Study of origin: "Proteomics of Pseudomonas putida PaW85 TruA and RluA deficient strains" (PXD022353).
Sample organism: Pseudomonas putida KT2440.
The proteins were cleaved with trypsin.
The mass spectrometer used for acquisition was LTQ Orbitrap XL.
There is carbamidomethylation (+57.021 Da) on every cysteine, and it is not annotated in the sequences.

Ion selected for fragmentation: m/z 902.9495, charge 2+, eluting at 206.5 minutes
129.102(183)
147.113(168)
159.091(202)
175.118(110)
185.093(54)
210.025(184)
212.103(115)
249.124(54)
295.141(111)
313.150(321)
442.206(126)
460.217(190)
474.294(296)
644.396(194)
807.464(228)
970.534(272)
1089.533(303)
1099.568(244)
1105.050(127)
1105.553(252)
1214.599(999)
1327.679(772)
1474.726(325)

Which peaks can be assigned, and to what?
y1 = 147.113 | y4 = 474.294 | y6 = 644.396 | y7 = 807.464 | y8 = 970.534 | y9 = 1099.568 | y10 = 1214.599 | y11 = 1327.679 | y12 = 1474.726 | y1-H2O = 129.102 | b3-H2O = 212.103 | b4-H2O = 313.150 | b5-H2O = 460.217 | internal TF = 249.124

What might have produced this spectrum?
1) AGTTFLN[+0.9840]EYYAVDLVK - 0.99

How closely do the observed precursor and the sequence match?
The m/z calculates to 902.9538, so the error is -4.8 ppm.

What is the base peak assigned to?
The annotation at m/z 1214.599 is y10, which stands for the last 10 residues (NEYYAVDLVK), charge 1+.

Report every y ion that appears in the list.
y1, y4, y6, y7, y8, y9, y10, y11 and y12.